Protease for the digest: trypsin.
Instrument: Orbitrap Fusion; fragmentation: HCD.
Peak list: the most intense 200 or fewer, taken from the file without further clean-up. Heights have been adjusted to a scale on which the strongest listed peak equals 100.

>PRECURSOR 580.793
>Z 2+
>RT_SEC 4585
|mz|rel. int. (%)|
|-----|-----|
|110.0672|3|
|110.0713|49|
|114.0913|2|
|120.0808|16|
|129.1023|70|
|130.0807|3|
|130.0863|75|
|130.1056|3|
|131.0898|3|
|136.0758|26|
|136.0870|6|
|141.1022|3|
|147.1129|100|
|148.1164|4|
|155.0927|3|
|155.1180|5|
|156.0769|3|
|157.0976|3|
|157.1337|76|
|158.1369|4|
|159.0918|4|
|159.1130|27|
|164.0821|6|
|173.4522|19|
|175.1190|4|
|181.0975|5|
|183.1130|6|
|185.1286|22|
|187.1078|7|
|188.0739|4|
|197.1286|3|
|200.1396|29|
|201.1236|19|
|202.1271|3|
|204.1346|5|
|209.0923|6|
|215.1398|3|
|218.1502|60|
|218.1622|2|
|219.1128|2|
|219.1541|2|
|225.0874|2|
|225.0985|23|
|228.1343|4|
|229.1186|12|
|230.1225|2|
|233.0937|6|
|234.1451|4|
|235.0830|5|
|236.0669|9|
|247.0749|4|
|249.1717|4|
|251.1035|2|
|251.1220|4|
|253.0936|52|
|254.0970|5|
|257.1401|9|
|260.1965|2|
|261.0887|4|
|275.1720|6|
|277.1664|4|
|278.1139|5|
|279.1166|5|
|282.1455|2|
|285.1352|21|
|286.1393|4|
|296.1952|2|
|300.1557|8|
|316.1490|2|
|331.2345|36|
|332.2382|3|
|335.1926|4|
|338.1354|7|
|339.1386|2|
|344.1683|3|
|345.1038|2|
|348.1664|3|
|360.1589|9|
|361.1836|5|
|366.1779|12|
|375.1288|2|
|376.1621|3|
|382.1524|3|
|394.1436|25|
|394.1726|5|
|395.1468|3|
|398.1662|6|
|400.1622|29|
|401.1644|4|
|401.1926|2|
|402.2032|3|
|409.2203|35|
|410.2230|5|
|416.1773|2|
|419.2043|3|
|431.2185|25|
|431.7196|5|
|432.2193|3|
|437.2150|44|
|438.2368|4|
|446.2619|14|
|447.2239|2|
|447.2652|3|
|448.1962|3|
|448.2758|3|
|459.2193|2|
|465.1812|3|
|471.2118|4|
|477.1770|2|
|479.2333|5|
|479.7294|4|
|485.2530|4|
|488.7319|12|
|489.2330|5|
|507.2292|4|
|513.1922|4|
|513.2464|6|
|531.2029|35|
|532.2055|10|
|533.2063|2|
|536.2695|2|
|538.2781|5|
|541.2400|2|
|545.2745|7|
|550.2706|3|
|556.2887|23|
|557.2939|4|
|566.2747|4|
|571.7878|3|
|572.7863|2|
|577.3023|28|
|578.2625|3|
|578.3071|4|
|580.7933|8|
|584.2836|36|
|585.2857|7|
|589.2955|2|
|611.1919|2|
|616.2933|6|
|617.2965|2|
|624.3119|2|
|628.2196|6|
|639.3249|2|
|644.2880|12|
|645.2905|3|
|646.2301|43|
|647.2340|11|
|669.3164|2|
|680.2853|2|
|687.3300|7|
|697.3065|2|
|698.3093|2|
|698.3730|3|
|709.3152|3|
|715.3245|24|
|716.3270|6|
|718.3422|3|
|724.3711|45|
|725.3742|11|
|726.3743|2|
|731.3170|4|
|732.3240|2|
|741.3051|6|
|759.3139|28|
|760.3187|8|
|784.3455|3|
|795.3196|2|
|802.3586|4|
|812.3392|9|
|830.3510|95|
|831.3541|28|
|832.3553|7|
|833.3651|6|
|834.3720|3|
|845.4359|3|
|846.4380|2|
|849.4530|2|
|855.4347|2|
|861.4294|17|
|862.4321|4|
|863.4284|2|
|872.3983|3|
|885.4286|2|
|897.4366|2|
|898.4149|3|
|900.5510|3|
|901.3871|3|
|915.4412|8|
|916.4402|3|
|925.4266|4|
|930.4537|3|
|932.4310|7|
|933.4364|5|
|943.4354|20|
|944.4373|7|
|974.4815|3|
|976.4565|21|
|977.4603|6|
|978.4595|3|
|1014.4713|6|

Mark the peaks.
110.0713 imm(H)
120.0808 imm(F)
129.1023 y1-18
130.0863 y1-17
130.1056 y1-18 M+1
131.0898 y1-17 M+1
147.1129 y1
148.1164 y1 M+1
157.1337 a2
158.1369 a2 M+1
185.1286 b2
200.1396 y2-18
201.1236 y2-17
202.1271 y2-17 M+1
218.1502 y2
219.1541 y2 M+1
225.0985 int(DH-28)
229.1186 int(LD)
230.1225 int(LD) M+1
247.0749 int(MD)
251.1220 int(FM-28)
253.0936 int(DH)
254.0970 int(DH) M+1
257.1401 int(HF-28)
279.1166 int(FM)
282.1455 b3-18
285.1352 int(HF)
286.1393 int(HF) M+1
300.1557 b3
331.2345 y3
332.2382 y3 M+1
360.1589 int(MDL)
366.1779 int(LDH)
394.1436 int(FMD)
395.1468 int(FMD) M+1
400.1622 int(DHF)
401.1644 int(DHF) M+1
409.2203 a4
410.2230 a4 M+1
416.1773 int(HFM)
419.2043 b4-18
431.2185 y7(2+)
431.7196 y7(2+) M+1
432.2193 y7(2+) M+2
437.2150 b4
446.2619 y4
447.2652 y4 M+1
488.7319 y8(2+)
489.2330 y8(2+) M+1
507.2292 int(FMDL)
513.2464 int(LDHF)
531.2029 int(DHFM)
532.2055 int(DHFM) M+1
533.2063 int(DHFM) M+2
536.2695 y9-18(2+)
545.2745 y9(2+)
556.2887 a5
557.2939 a5 M+1
566.2747 b5-18
571.7878 precursor-18(2+)
577.3023 y5
578.3071 y5 M+1
580.7933 precursor(2+)
584.2836 b5
585.2857 b5 M+1
687.3300 a6
697.3065 b6-18
715.3245 b6
716.3270 b6 M+1
724.3711 y6
725.3742 y6 M+1
726.3743 y6 M+2
802.3586 a7
812.3392 b7-18
830.3510 b7
831.3541 b7 M+1
832.3553 b7 M+2
833.3651 b7 M+3
861.4294 y7
862.4321 y7 M+1
863.4284 y7 M+2
915.4412 a8
916.4402 a8 M+1
925.4266 b8-18
943.4354 b8
944.4373 b8 M+1
976.4565 y8
977.4603 y8 M+1
978.4595 y8 M+2
1014.4713 b9

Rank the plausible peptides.
ALDHFMDLAK, probability 99%

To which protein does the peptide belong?
Putative dipeptidase (pepD2, D5RFX7), residues 44 to 53.